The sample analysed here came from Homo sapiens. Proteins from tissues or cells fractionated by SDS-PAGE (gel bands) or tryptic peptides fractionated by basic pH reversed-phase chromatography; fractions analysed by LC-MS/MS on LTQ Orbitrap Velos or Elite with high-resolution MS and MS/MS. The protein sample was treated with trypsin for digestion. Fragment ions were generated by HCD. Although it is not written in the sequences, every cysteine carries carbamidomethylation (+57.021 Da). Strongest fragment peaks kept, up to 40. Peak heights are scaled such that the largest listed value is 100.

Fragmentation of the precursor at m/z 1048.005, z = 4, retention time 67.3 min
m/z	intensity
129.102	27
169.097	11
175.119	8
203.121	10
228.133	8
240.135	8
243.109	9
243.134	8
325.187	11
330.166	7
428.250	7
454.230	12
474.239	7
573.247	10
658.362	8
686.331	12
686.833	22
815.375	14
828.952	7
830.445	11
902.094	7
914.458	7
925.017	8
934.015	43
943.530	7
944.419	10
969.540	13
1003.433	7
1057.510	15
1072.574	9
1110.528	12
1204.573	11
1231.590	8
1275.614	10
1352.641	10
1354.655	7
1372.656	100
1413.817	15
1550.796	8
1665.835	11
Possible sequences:
- MVKDALTAIEKPTGDEQSSGCLENQLPAFLEELCHEK via the M+1 peak - probable, 85%
Mods: only the fixed ones
Matched intensity: 62%
Bond coverage: 14 of 36
Order taken from the database: M1-D4, A5-L6, T7-A8, K11-Q17, S18-L26, C34-K37
Fragment ions: y11 1372.66, y1-H2O 129.10, y11++ 686.83, y8 1057.51, y6 815.38, y5 686.33, b8 830.45, int PA 169.10, y9 1204.57, y7 944.42, y10 1275.61, a2 203.12, y4 573.25, int NQ 243.11, b10 1072.57, int IE 243.13, b6 658.36, int KDAL 428.25, b4 474.24, b17++ 914.46, b9 943.53, y11-H2O 1354.66